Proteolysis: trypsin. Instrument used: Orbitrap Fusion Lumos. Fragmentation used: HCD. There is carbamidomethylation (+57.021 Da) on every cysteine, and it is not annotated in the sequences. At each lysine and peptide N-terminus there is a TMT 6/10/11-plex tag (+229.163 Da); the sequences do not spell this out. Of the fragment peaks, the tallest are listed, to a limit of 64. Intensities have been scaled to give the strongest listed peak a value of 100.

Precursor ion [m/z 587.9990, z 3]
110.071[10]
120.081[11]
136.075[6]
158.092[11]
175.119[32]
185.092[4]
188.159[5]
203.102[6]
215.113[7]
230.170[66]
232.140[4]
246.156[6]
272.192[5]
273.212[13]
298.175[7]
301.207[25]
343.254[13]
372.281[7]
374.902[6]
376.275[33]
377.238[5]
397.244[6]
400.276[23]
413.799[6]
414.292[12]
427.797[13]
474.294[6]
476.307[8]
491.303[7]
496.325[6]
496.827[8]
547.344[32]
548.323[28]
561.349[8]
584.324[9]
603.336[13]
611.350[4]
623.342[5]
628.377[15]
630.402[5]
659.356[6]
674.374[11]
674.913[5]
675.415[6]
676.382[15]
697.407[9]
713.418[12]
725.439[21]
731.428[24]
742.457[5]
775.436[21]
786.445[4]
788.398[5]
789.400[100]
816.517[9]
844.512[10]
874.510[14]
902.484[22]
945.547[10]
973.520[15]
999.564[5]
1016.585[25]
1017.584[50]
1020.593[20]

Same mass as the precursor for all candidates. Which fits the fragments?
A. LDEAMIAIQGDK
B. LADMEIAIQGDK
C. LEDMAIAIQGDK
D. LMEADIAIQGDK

Choice D (LMEADIAIQGDK).

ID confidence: 99%
Peak annotations: 376.275: y(1); 491.303: y(2); 246.156: y(2)^2; 548.323: y(3); 676.382: y(4); 343.254: b(1); 474.294: b(2); 603.336: b(3); 674.374: b(4); 789.400: b(5); 902.484: b(6); 973.520: b(7); 659.356: y(4)-NH3; 230.170: intact tag